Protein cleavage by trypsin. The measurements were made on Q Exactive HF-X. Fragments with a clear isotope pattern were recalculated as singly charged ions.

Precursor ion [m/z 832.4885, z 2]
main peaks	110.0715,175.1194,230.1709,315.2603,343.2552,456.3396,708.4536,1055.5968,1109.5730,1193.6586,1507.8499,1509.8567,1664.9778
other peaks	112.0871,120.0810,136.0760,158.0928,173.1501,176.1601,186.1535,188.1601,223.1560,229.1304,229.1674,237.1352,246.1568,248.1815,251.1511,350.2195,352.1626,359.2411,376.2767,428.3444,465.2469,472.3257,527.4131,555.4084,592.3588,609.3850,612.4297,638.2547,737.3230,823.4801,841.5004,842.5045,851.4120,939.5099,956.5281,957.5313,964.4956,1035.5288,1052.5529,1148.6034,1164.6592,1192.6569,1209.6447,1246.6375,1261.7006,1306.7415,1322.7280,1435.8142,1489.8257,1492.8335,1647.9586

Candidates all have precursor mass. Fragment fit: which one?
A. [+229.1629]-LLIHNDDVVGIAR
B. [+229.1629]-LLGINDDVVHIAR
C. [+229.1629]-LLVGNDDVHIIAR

C fits best.

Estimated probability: 99%
Fragment assignments: {"y1+": 175.1194, "y2+": 246.1568, "y3+": 359.2411, "y4+": 472.3257, "y5+": 609.3850, "y6+": 708.4536, "y7+": 823.4801, "y9+": 1052.5529, "y10+": 1109.5730, "b1+": 343.2552, "b2+": 456.3396, "b3+": 555.4084, "b4+": 612.4297, "b6+": 841.5004, "b7+": 956.5281, "b8+": 1055.5968, "b9+": 1192.6569, "y1-NH3+": 158.0928, "y2-NH3+": 229.1304, "y5-NH3+": 592.3588, "y9-NH3+": 1035.5288, "b7-NH3+": 939.5099, "a1+": 315.2603, "a2+": 428.3444, "a3+": 527.4131, "a9+": 1164.6592, "int HI-CO": 223.1560, "int VH": 237.1352, "int HI": 251.1511, "int VHI": 350.2195, "int DVH": 352.1626, "int DVHI": 465.2469, "immonium H": 110.0715, "immonium R-NH3": 112.0871, "tag ion": 230.1709}